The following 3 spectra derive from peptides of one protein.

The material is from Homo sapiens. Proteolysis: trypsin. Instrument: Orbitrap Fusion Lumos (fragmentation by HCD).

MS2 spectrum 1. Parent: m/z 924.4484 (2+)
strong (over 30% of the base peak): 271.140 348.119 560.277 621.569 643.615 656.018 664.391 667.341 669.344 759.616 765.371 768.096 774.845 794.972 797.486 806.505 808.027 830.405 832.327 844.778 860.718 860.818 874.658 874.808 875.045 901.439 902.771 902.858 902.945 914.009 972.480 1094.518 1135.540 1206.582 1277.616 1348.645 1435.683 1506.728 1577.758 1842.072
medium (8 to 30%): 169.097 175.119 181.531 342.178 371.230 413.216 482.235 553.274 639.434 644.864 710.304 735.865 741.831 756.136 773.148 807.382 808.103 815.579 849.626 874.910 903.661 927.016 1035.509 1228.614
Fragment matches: y6 (667.341), y7 +Y (830.405), y8 +A (901.439), y9 +A (972.480), y10 +Y (1135.540), y11 +A (1206.582), y12 +A (1277.616), y13 +A (1348.645), y14 +S (1435.683), y15 +A (1506.728), y16 +A (1577.758), b4 (271.140), b5 +A (342.178), b6 +A (413.216), b7-H2O (482.235), b8-H2O (553.274)
Likeliest peptide: AGAAAASAAAYAAYGYNVSK
Probability: 0.99

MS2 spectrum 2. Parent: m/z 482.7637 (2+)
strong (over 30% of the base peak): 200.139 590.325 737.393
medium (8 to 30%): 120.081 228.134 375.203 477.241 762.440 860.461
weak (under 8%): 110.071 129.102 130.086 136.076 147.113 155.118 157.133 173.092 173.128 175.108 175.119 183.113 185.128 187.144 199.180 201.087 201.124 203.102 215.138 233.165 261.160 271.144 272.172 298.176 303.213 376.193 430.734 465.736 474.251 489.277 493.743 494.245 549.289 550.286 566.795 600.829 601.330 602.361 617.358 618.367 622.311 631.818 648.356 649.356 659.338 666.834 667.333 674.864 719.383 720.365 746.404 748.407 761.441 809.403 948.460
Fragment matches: y1 +R (175.119), y3 +NS (376.193), y4 +T (477.241), y5 +L (590.325), y6 +F (737.393), b2 +NL (228.134), b3 +F (375.203), y6-H2O (719.383), y6-NH3 (720.365), a2 (200.139), precursor-NH3^2 (474.251), internal-LT-CO (187.144), internal-LT (215.138), internal-LF-CO (233.165), internal-LF (261.160), imm(F) (120.081)
Likeliest peptide: NLFLTNSR
Probability: 0.99

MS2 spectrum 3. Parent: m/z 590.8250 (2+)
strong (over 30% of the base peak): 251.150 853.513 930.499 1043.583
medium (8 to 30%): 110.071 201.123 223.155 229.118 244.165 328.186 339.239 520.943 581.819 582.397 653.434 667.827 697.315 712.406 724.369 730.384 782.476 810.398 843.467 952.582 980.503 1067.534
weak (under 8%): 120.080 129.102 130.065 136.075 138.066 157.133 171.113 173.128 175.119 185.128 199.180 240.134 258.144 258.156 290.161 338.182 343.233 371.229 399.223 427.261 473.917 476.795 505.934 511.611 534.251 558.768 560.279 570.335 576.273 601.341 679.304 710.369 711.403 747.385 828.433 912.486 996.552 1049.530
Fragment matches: y1 +R (175.119), y5 (601.341), y6 +E (730.384), y7 +I (843.467), y8 +S (930.499), y9 +L (1043.583), b2 +HL (251.150), b3 +S (338.182), y8-H2O (912.486), a2 (223.155), precursor-H2O^2 (581.819), imm(H) (110.071)
Likeliest peptide: HLSIEQLNAR
Probability: 0.99
Probable co-eluting peptide: ISGLIYEETR [z=2] - b2 (201.123), b3 (258.144), b4 (371.229), y4 (534.251), y5 (697.315), y6 (810.398), y8 (980.503), y9 (1067.534)

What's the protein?
Chromatin-remodeling ATPase INO80 (INO80, Q9ULG1).